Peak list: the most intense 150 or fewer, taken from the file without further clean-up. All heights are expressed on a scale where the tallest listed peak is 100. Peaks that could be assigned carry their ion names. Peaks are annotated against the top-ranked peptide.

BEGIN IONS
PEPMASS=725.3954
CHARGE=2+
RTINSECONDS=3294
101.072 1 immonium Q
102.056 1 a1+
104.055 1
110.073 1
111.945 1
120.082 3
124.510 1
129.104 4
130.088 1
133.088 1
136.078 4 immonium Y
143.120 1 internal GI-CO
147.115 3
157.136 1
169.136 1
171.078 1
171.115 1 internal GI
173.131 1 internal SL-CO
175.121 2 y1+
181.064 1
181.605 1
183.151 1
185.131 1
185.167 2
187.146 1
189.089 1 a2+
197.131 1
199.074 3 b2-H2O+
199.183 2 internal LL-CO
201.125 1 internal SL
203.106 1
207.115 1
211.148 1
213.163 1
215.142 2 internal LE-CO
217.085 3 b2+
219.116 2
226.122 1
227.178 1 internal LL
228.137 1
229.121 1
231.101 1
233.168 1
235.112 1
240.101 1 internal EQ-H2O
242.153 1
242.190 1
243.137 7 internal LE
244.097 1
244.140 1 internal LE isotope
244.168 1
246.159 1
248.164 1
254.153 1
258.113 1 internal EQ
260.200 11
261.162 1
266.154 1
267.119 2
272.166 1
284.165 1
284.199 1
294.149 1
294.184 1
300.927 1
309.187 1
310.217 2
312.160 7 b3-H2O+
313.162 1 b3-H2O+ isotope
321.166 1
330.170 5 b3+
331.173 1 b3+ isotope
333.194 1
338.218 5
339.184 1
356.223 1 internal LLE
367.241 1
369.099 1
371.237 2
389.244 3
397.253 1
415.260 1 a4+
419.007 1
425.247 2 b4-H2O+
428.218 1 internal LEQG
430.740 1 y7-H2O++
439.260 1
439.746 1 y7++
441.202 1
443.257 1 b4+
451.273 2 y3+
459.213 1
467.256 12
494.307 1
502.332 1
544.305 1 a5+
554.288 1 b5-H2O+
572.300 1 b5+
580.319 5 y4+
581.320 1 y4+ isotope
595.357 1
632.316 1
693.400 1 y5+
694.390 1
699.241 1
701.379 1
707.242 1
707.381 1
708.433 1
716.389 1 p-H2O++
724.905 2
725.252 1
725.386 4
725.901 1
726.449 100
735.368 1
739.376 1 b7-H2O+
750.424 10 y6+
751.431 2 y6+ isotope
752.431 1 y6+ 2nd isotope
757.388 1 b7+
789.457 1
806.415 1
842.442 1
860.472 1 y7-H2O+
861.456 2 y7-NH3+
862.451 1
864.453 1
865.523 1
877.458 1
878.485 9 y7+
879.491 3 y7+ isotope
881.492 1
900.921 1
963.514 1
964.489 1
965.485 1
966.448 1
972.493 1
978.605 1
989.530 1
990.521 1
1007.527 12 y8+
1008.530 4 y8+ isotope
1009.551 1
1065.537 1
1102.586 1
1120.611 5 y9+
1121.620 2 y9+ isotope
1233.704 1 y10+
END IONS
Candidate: ESLLEQGIEIYR 0.99
PTMs: none | Calculated mass: 1448.7511 Da | Mass error: +17.3 ppm | Intensity explained: 36% | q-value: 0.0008 | From protein: Cation-transporting P-type ATPase (RAK27_14715, A0AAW9K805) | Location: 439-450 | Observed mass: 1448.776 Da | Order taken from the database: E1-S2, I10-Y11

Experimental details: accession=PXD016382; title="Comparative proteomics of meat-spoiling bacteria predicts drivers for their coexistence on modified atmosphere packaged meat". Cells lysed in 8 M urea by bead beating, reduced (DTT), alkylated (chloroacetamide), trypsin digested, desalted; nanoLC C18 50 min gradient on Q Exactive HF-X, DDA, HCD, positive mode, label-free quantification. Sample details: material: bacterial cells; medium: meat simulation medium; time: exponential growth phase. Peptides were generated by digestion with trypsin. These are HCD spectra acquired on Q Exactive HF-X.